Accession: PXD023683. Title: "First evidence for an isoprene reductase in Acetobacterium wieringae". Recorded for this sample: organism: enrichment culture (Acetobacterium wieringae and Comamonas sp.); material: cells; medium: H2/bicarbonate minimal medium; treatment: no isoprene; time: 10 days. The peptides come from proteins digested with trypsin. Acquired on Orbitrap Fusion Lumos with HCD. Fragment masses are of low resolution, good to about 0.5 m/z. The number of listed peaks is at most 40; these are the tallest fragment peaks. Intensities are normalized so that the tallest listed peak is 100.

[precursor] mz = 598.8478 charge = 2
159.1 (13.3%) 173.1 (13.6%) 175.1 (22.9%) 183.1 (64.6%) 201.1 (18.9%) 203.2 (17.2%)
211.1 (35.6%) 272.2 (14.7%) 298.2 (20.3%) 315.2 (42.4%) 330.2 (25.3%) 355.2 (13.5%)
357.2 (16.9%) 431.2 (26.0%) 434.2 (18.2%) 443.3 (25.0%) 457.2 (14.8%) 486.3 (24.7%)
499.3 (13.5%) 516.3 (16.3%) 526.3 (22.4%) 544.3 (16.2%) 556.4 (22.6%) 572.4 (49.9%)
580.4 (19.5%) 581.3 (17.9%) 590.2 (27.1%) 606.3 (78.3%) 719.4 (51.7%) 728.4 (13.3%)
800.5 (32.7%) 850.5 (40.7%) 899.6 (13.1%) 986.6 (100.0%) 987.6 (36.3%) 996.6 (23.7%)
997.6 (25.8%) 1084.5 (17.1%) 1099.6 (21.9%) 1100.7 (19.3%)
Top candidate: PLSVEDLKPAK
Reliability: 0.99
Modified residues: none
Elemental formula: C54H93N13O17
Calculated mass: 1195.6812 Da
Precursor mass error: -0.2 ppm
Bonds covered: 8 of 10
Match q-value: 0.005
Neutral mass: 1195.681 Da
Interpreted peaks:
a2	183.1
y2-NH3	201.1
b2	211.1
b3	298.2
y3	315.2
y4	443.3
b5	526.3
y5	556.4
prec-H2O++	590.2
y7	800.5
y8	899.6
y9	986.6
y9 M+1	987.6
y10	1099.6
y10 M+1	1100.7